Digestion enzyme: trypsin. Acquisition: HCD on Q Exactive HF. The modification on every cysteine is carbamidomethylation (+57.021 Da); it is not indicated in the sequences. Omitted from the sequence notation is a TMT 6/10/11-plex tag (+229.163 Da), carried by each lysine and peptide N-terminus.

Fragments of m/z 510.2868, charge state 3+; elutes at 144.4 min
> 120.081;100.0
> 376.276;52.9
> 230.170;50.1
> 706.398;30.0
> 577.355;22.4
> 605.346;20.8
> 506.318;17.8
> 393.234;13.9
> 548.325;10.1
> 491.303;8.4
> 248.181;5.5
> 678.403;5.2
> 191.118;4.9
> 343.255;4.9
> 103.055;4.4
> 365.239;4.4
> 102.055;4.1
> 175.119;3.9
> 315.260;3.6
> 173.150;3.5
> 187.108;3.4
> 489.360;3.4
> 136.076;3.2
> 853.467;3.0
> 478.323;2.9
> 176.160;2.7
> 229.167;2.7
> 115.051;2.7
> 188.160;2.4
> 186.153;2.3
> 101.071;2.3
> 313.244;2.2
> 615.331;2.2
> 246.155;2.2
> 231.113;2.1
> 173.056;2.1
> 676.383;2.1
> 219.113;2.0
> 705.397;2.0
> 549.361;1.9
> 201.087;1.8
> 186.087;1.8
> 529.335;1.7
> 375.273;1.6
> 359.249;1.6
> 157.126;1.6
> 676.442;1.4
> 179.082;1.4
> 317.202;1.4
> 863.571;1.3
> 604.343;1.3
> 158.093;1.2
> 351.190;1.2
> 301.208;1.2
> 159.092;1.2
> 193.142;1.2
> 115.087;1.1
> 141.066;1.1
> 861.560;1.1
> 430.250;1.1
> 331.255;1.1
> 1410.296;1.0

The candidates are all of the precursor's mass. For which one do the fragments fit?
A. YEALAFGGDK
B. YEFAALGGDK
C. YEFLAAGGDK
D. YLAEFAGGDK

Selected: D, YLAEFAGGDK.

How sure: 0.99
Ions assigned:
ion	m/z
imm E	102.055
GG internal	115.051
imm F	120.081
imm Y	136.076
GD internal	173.056
AGG internal	186.087
FA-CO internal	191.118
AE internal	201.087
FA internal	219.113
whole tag	230.170
y2++	246.155
y1-NH3	359.249
a1	365.239
y1	376.276
b1	393.234
a2	478.323
y2	491.303
b2	506.318
y3	548.325
a3	549.361
b3	577.355
y4	605.346
y5	676.383
a4	678.403
b4	706.398
b5	853.467